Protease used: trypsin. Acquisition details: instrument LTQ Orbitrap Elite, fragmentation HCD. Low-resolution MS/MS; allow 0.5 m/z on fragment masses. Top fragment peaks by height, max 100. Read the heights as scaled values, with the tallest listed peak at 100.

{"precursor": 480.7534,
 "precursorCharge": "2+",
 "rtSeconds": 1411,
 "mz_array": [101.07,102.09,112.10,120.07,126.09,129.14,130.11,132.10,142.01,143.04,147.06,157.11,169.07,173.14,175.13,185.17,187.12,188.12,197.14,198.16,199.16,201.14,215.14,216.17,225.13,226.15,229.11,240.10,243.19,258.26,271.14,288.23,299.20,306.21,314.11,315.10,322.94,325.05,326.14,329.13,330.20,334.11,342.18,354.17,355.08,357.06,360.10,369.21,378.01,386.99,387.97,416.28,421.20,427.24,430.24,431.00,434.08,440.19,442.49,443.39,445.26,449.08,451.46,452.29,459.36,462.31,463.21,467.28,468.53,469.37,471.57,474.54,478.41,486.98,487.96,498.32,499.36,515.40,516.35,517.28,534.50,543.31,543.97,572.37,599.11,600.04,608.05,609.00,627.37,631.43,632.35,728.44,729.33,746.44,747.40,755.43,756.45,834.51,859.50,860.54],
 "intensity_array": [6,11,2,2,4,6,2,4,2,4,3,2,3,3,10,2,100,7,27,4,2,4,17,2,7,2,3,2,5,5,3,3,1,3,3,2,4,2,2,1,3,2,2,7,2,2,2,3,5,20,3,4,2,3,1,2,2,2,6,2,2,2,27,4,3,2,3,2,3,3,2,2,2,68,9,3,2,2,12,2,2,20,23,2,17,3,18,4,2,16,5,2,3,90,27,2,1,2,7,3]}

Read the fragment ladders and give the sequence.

Neutral mass 959.492 Da (precursor m/z 480.7534, 2+).

Here is the y series, read from the C-terminus and starting from water plus a proton (19.018):
y1 175.13: +156.11 = R
y2 288.23: +113.10 = L/I
y4 516.35: +228.12 = a gap consistent with D + L/I, or E + V, or M + P, or N + N
y5 631.43: +115.08 = D
y6 746.44: +115.01 = D
y7 859.50: +113.06 = L/I
Delta mass, final y ion to intact peptide (MH+): 101.00 = T

Beginning at a proton (1.007), read the b ions from the N-terminus:
b2 215.14: +214.13 = a gap consistent with D + V, or L/I + T
b3 330.20: +115.06 = D

These singly charged ions give only part of the sequence: TLDD{228.12}LR. Mass does not tell L from I, so L stands for either.

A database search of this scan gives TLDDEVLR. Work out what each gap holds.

228.12: EV, 228.111 by calculation
Whole peptide: calculated 959.492 Da, measured 959.492.

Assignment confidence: almost certain, 99%
Marked peaks: 157.11 [y1-H2O], 175.13 [y1], 187.12 [a2], 197.14 [b2-H2O], 215.14 [b2], 288.23 [y2], 330.20 [b3], 427.24 [b4-H2O], 498.32 [y4-H2O], 516.35 [y4], 517.28 [y4 13C], 631.43 [y5], 632.35 [y5 13C], 728.44 [y6-H2O], 729.33 [y6-NH3], 746.44 [y6], 747.40 [y6 13C], 859.50 [y7], 860.54 [y7 13C]